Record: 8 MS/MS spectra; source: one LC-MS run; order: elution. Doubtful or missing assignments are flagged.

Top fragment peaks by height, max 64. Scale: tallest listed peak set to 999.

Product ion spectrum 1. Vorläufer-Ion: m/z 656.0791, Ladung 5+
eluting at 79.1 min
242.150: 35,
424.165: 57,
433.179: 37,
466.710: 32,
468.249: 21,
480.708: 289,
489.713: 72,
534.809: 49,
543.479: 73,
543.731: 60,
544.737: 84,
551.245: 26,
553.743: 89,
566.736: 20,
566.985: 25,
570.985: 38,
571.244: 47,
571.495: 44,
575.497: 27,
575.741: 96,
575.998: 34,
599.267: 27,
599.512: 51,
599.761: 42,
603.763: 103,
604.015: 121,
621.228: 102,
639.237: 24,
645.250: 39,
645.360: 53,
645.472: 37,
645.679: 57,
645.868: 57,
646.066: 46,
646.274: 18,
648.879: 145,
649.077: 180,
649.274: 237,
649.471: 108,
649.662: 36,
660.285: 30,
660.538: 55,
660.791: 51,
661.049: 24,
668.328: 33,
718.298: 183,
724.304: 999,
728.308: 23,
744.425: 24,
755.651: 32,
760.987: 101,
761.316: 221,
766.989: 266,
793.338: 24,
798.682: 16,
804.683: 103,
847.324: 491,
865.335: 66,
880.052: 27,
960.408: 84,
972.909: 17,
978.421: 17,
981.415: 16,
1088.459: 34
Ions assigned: 575.741 is y10++; 649.274 is y11++ +F; 728.308 is y13++ +GT; 724.304 is y19+++; 766.989 is y20+++ +Q; 804.683 is y21+++ +I; 880.052 is y23+++ +PE; 639.237 is b6; 865.335 is b8 +PE; 978.421 is b9 +I; 489.713 is b9++; 553.743 is b10++ +Q; 566.736 is y10-H2O++; 621.228 is b6-H2O; 847.324 is b8-H2O; 424.165 is b8-H2O++; 960.408 is b9-H2O; 480.708 is b9-H2O++; 1088.459 is b10-H2O; 544.737 is b10-H2O++; 981.415 is b18-H2O++; 242.150 is internal IQ; 468.249 is internal PEIQ
Interpretation: EDAHADPEIQPMKEDDGTFGEYSDAEDHK
Certainty: fairly confident, 90%

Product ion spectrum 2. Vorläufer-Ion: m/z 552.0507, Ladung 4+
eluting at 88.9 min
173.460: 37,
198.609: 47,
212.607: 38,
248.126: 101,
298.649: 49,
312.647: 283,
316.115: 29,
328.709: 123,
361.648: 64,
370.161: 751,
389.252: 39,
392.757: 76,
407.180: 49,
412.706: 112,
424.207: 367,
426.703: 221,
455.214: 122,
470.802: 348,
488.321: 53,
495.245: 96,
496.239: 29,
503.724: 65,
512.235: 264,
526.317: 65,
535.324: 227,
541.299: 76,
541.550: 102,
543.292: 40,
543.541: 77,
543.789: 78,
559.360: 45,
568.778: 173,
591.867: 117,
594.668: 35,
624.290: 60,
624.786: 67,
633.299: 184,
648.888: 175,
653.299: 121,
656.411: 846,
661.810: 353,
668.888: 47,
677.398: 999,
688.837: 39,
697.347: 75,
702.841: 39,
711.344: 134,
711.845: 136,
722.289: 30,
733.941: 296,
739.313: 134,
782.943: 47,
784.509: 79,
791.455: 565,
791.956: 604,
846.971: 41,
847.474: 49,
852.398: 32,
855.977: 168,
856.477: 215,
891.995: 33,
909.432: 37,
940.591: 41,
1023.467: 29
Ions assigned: 389.252 is y3 +LTR; 488.321 is y4 +V; 559.360 is y5 +A; 656.411 is y6 +P; 328.709 is y6++; 784.509 is y7 +K; 392.757 is y7++; 940.591 is y9 +GV; 470.802 is y9++; 535.324 is y10++ +E; 591.867 is y11++ +L; 648.888 is y12++ +N; 677.398 is y13++ +G; 733.941 is y14++ +L; 791.455 is y15++ +D; 855.977 is y16++ +E; 594.668 is y17+++ +A; 424.207 is b3 +[+43.0058]-RSH; 212.607 is b3++; 495.245 is b4 +A; 248.126 is b4++; 624.290 is b5 +E; 312.647 is b5++; 739.313 is b6 +D; 370.161 is b6++; 852.398 is b7 +L; 426.703 is b7++; 455.214 is b8++ +G; 1023.467 is b9 +N; 512.235 is b9++; 568.778 is b10++ +L; 633.299 is b11++ +E; 661.810 is b12++ +G; 711.344 is b13++ +V; 526.317 is y10-H2O++; 668.888 is y13-NH3++; 782.943 is y15-NH3++; 846.971 is y16-H2O++; 407.180 is b3-NH3; 722.289 is b6-NH3; 361.648 is b6-NH3++; 503.724 is b9-NH3++; 624.786 is b11-NH3++; 653.299 is b12-NH3++; 316.115 is internal AED; 711.845 is b13++ 13C; 791.956 is y15++ 13C; 847.474 is y16-H2O++ 13C; 856.477 is y16++ 13C
Interpretation: [+43.0058]-RSHAEDLGNLEGVKPAVLTR
Certainty: leaning, 70%

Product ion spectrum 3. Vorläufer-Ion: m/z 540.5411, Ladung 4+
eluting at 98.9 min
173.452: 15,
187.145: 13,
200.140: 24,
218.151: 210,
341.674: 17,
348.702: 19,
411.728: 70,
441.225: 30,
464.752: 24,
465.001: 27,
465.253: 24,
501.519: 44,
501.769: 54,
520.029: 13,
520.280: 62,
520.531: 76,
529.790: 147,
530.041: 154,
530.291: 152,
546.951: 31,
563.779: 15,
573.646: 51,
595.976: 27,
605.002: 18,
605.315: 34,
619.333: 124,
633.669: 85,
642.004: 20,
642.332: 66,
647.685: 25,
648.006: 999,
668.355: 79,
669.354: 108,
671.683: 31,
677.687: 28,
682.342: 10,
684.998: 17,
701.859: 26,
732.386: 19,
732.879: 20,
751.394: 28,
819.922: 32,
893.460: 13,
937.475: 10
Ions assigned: 218.151 is y2 +AK; 411.728 is y7++; 937.475 is y8 +D; 732.386 is y13++; 573.646 is y15+++ +VR; 619.333 is y16+++ +H; 464.752 is y16++++; 668.355 is y17+++ +F; 501.519 is y17++++; 441.225 is b3 +[+43.0058]-LFH; 348.702 is b5++ +VR; 669.354 is b11++; 648.006 is b16+++; 671.683 is b17+++ +A; 200.140 is y2-H2O; 465.001 is y16++++ 13C; 465.253 is y16++++ 13C2; 501.769 is y17++++ 13C
Interpretation: [+43.0058]-LFHVRPVTQTDVYRADAK
Certainty: doubtful, 35%

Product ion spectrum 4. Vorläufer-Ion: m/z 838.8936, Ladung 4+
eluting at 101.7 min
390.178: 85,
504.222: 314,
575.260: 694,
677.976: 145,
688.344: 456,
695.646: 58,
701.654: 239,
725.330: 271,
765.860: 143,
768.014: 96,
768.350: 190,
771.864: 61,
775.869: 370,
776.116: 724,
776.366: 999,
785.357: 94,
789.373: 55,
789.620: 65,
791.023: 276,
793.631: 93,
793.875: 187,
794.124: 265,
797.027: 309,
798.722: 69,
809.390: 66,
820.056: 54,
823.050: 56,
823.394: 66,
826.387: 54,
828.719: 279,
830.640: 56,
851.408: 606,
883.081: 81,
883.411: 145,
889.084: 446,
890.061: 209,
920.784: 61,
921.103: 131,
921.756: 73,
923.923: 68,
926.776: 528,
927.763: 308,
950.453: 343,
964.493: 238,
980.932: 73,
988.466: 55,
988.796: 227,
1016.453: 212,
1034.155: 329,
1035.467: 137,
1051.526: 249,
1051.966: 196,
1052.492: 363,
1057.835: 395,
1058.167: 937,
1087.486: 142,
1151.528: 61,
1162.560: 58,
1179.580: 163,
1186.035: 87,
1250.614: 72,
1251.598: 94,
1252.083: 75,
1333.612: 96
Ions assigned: 390.178 is y3 +HAY; 504.222 is y4 +N; 575.260 is y5 +A; 688.344 is y6 +I; 851.408 is y7 +Y; 964.493 is y8 +L; 1051.526 is y9 +S; 1179.580 is y10 +Q; 1250.614 is y11 +A; 883.411 is y18++; 826.387 is b8; 765.860 is b14++; 923.923 is b18++; 980.932 is b20++ +GG; 1016.453 is b21++ +A; 677.976 is b21+++; 1051.966 is b22++ +A; 701.654 is b22+++; 1087.486 is b23++ +A; 725.330 is b23+++; 1151.528 is b24++ +Q; 768.014 is b24+++; 797.027 is b25+++ +S; 1251.598 is b26++ +L; 889.084 is b27+++ +Y; 926.776 is b28+++ +I; 950.453 is b29+++ +A; 988.466 is b30+++ +N; 1034.155 is b31+++ +H; 1057.835 is b32+++ +A; 1162.560 is y10-NH3; 785.357 is b15-H2O++; 1186.035 is b25-H2O++; 768.350 is b24+++ 13C; 1058.167 is b32+++ 13C
Interpretation: RAEMN[-17.0265]GLAAQGRYEGSGDGGAAAQSLYIANHAY
Certainty: leaning, 65%

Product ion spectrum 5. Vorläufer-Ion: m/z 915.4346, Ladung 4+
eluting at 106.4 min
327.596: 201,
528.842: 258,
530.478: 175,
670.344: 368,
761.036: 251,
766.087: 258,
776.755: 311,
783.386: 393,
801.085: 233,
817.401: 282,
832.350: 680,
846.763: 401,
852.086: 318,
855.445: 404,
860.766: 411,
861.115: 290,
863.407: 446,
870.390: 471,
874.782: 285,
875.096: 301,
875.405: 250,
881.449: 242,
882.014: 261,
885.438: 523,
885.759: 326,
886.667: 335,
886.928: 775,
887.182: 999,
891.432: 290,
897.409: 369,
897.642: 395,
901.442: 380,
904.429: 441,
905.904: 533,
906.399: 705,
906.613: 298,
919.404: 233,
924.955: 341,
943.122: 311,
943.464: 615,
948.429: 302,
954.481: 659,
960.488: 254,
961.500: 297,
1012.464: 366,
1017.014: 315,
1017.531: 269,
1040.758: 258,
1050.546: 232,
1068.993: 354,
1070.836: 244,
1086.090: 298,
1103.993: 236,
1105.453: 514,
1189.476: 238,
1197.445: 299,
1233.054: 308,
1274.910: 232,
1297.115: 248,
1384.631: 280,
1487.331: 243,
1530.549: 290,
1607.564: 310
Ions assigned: 670.344 is y6; 817.401 is y7 +F; 954.481 is y8 +H; 924.955 is y16++; 960.488 is y17++ +A; 1017.014 is y18++ +L; 852.086 is y22+++; 943.122 is y25+++ +SAD; 832.350 is b8; 1105.453 is b11 +SAD; 870.390 is b16++; 905.904 is b17++ +A; 1103.993 is b21++; 1050.546 is y9-NH3; 906.399 is b17++ 13C; 943.464 is y25+++ 13C
Interpretation: DTGSRAEN[+0.9840]SADQQQHLAPDLAQEQIHFSFSTTK
Certainty: fairly confident, 85%

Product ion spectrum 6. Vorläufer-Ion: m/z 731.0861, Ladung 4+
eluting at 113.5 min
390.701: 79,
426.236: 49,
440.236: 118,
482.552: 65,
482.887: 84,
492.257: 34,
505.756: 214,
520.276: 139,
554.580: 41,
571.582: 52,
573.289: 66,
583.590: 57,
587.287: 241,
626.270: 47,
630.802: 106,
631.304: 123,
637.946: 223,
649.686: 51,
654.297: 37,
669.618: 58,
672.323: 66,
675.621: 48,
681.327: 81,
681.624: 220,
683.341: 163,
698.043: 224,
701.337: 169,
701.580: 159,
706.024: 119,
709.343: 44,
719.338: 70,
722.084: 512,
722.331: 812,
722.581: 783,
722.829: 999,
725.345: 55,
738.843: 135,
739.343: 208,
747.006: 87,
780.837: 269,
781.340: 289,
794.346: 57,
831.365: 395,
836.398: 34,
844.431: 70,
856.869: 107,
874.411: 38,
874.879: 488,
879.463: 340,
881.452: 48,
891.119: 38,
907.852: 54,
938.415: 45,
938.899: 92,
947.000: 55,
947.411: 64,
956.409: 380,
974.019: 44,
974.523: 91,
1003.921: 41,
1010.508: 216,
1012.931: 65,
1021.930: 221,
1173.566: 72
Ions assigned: 482.552 is y12+++; 780.837 is y13++ +D; 831.365 is y14++ +T; 554.580 is y14+++; 874.879 is y15++ +S; 583.590 is y15+++; 956.409 is y16++ +Y; 637.946 is y16+++; 1021.930 is y17++ +M; 681.624 is y17+++; 747.006 is y19+++ +PV; 520.276 is b4; 683.341 is b5 +Y; 390.701 is b6++ +P; 879.463 is b7 +V; 440.236 is b7++; 1010.508 is b8 +M; 505.756 is b8++; 1173.566 is b9 +Y; 587.287 is b9++; 630.802 is b10++ +S; 681.327 is b11++ +T; 738.843 is b12++ +D; 947.411 is y16-H2O++; 1012.931 is y17-H2O++; 672.323 is b11-H2O++; 482.887 is y12+++ 13C; 631.304 is b10++ 13C; 739.343 is b12++ 13C; 781.340 is y13++ 13C
Interpretation: YKVEYPVMYSTDPENGHMFNCIQR
Certainty: fairly confident, 90%

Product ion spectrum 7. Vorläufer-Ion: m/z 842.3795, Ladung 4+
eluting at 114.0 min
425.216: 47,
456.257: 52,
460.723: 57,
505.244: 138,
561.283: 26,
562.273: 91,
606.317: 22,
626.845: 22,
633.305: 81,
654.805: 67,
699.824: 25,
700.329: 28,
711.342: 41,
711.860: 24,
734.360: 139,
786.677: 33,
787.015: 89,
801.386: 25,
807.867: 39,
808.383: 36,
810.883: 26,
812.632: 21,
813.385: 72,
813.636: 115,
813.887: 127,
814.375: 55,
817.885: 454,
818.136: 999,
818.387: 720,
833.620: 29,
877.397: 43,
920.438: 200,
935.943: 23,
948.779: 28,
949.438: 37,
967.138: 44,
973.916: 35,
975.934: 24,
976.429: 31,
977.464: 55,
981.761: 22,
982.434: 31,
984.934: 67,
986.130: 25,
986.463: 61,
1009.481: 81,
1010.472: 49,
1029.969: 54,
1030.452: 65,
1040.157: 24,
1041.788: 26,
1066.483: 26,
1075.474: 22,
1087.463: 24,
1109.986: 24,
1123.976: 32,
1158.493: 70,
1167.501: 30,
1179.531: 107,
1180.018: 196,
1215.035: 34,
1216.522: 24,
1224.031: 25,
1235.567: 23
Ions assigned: 425.216 is y3 +SYR; 562.273 is y4 +H; 633.305 is y5 +A; 734.360 is y6 +T; 920.438 is y7 +W; 460.723 is y7++; 1235.567 is y10 +DSI; 699.824 is y11++ +Y; 807.867 is y13++ +SE; 1029.969 is y17++; 1087.463 is y18++ +D; 1179.531 is y20++ +PS; 786.677 is y20+++; 986.130 is y25+++; 1009.481 is b8; 505.244 is b8++; 654.805 is b11++ +PSD; 711.342 is b12++ +L; 984.934 is b17++; 1066.483 is b18++ +Y; 1123.976 is b19++ +D; 1167.501 is b20++ +S; 1224.031 is b21++ +I; 456.257 is b8-H3PO4++; 810.883 is b14-NH3++; 935.943 is b17-H3PO4++; 975.934 is b17-H2O++; 976.429 is b17-NH3++; 1158.493 is b20-H2O++; 1215.035 is b21-H2O++; 817.885 is precursor-H3PO4++++; 700.329 is y11++ 13C; 787.015 is y20+++ 13C; 818.136 is precursor-H3PO4++++ 13C; 818.387 is precursor-H3PO4++++ 13C2; 986.463 is y25+++ 13C
Interpretation: RS[+79.9663]SLSRLEPSDLSEDSEYDSIWTAHSYR
Certainty: doubtful, 35%
Also possible: RSS[+79.9663]LSRLEPSDLSEDSEYDSIWTAHSYR - doubtful, 35%; RSSLS[+79.9663]RLEPSDLSEDSEYDSIWTAHSYR - doubtful, 30%

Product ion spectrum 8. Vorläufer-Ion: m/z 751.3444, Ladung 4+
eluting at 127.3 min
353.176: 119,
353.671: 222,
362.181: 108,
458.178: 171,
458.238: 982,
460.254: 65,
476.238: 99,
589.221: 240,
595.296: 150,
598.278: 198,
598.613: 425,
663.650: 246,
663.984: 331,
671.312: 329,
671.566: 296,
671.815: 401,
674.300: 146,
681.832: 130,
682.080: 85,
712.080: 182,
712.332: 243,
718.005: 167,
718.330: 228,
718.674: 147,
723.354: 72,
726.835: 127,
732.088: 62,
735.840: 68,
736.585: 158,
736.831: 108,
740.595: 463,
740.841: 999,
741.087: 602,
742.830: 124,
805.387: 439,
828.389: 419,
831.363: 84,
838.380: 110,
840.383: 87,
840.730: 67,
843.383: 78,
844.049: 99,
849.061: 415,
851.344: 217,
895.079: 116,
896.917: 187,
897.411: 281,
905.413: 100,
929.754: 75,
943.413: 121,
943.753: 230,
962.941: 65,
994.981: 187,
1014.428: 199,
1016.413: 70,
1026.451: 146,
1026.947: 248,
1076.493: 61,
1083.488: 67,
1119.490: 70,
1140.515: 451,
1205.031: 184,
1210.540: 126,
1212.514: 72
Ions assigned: 458.238 is y4; 595.296 is y5 +H; 723.354 is y6 +Q; 362.181 is y6++; 838.380 is y7 +D; 476.238 is y8++ +L; 671.312 is y11++ +FNE; 828.389 is y13++ +WQ; 896.917 is y14++ +H; 598.278 is y14+++; 994.981 is y16++ +PV; 663.650 is y16+++; 1076.493 is y17++ +Y; 718.005 is y17+++; 805.387 is y19+++ +YV; 849.061 is y20+++ +M; 712.080 is y22++++ +YH; 458.178 is b3 +[+43.0058]-NYH; 589.221 is b4 +M; 851.344 is b6 +YV; 1014.428 is b7 +Y; 1210.540 is b9 +PV; 674.300 is b10++ +H; 831.363 is b12++ +WQ; 1026.451 is b15++ +FNE; 1140.515 is b17++ +LD; 943.413 is b22+++; 353.176 is y6-H2O++; 353.671 is y6-NH3++; 726.835 is y12-NH3++; 663.984 is y16+++ 13C; 671.815 is y11++ 13C; 712.332 is y22++++ 13C; 897.411 is y14++ 13C; 943.753 is b22+++ 13C; 1026.947 is b15++ 13C
Interpretation: [+43.0058]-NYHMYVYPVHWQFNELDQHPADR
Certainty: tentative, 50%

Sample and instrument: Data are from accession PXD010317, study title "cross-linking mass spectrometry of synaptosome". The material is from Mus musculus. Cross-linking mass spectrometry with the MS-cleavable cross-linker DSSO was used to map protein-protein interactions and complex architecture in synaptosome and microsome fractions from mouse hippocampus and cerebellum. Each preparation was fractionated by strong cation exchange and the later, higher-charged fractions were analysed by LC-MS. The sample: run type: fraction series; strain: C57BL/6; material: cerebellum; extract: synaptosome fraction; treatment: DSSO cross-linking; fraction: SCX fraction 19. The digestion used trypsin. Recorded with CID fragmentation (instrument: LTQ Orbitrap Elite).